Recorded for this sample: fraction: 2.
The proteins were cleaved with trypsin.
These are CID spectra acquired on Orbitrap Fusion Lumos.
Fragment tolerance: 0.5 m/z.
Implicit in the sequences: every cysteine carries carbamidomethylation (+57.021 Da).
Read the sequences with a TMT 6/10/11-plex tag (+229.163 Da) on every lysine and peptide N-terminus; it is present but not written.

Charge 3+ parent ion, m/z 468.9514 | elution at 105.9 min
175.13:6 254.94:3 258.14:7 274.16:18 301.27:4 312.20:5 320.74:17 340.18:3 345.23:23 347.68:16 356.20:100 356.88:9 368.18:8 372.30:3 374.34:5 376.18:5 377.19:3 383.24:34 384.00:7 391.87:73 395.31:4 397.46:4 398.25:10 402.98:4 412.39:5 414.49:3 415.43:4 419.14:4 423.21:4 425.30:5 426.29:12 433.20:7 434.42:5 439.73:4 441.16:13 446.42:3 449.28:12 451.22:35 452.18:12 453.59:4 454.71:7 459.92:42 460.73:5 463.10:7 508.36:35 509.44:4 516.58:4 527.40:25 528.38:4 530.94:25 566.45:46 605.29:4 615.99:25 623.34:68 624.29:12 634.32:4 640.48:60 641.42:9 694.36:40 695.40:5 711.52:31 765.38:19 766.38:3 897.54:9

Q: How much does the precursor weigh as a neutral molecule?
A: 1403.832 Da, obtained as 3 × (m/z − 1.00728).

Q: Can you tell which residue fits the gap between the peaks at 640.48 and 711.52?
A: The observed gap, 71.04, agrees with the residue mass of alanine (A), 71.04.

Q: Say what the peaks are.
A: y1 +R 175.13, y2 +V 274.16, y3 +A 345.23, y4 +Y 508.36, y5 +D 623.34, y5^2+ 312.20, y6 +A 694.36, y6^2+ 347.68, y7 +A 765.38, y7^2+ 383.24, y8^2+ +I 439.73, b3 +LAL 527.40, b4 +I 640.48, b4^2+ 320.74, b5 +A 711.52, b5^2+ 356.20, b6^2+ +A 391.87, b7 +D 897.54, b7^2+ 449.28, b8^2+ +Y 530.94, b9^2+ +A 566.45, b10^2+ +V 615.99, y5-H2O 605.29, b3 isotope 528.38, y5 isotope 624.29, b4 isotope 641.42, y6 isotope 695.40, y7 isotope 766.38

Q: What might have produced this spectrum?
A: LALIAADYAVR
Confidence in the match: very high
Alternatives: none in contention

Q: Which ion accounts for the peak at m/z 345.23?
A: m/z 345.23 is y3: the last 3 residues (AVR), charge 1+.

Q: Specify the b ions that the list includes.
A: b3, b4, b5, b6, b7, b8, b9 and b10.

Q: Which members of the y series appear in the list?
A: y1, y2, y3, y4, y5, y6, y7 and y8.

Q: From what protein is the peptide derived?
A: Sacsin (SACS, Q9NZJ4), residues 4483 to 4493.